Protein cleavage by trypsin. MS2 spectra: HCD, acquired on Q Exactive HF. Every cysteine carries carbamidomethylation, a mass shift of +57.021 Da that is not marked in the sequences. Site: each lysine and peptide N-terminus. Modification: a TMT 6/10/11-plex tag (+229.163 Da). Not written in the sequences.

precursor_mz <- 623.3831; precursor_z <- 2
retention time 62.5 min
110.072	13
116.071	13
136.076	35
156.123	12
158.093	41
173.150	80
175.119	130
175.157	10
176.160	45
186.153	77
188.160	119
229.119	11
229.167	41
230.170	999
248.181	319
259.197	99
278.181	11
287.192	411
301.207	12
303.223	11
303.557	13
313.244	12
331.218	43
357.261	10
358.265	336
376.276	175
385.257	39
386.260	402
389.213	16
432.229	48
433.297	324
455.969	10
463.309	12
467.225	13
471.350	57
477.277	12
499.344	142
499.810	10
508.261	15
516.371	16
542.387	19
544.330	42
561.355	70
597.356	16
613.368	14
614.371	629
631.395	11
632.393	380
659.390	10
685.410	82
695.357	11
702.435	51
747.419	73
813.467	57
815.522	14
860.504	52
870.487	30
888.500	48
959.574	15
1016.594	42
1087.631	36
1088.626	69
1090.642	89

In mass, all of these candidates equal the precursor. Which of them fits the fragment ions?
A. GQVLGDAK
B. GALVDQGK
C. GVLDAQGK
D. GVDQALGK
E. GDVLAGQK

C, GVLDAQGK. Matches (b and y ions) = 4 for A, 8 for B, 14 for C, 8 for D and 8 for E.

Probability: 0.99
Marked peaks: whole tag 230.170; b4+ 614.371; b1+ 287.192; b2+ 386.260; y4+ 632.393; a2+ 358.265; y2+ 433.297; y1+ 376.276; b3+ 499.344; a1+ 259.197; b5+ 685.410; y5+ 747.419; y3+ 561.355; a3+ 471.350; b6+ 813.467; y6+ 860.504; y3-NH3+ 544.330; b7+ 870.487; y7+ 959.574; internal-LD 229.119